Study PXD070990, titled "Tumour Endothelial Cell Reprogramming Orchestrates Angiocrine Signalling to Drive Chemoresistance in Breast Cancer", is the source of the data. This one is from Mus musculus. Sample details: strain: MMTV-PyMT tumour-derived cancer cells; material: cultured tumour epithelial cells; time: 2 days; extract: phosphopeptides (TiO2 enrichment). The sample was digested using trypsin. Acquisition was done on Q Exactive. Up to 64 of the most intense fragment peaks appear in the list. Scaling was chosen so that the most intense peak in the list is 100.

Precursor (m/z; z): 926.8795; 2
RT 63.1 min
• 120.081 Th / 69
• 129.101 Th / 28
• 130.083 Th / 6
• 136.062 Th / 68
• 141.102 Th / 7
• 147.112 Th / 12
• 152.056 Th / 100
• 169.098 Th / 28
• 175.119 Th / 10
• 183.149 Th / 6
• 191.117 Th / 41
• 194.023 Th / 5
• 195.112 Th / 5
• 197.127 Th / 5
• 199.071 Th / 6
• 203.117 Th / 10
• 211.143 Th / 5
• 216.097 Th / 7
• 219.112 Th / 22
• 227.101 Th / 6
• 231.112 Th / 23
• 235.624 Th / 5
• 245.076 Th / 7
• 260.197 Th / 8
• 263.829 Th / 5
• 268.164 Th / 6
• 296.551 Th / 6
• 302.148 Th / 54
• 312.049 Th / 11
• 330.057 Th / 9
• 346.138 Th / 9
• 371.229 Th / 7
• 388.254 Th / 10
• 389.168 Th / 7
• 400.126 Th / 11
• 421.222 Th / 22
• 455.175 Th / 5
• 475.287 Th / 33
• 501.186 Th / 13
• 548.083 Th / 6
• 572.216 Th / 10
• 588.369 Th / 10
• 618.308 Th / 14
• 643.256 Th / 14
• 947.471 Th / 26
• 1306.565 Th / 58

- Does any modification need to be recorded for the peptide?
  Yes - phosphorylation on T3.

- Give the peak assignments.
  120.08: Imm-F
129.10: y_1-H2O
147.11: y_1
191.12: a_2
216.10: internal SQ
219.11: b_2
245.08: internal DE
260.20: y_2
302.15: b_3-H3PO4
371.23: y_3-NH3
388.25: y_3
400.13: b_3
475.29: y_4
588.37: y_5
947.47: y_8
1306.57: y_11

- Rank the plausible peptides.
  AFT[+79.9663]FDDEDDELSQLK, 0.99

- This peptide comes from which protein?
  Spermatogenesis-defective protein 39 homolog (Vipas39, Q8BGQ1), residues 19 to 33.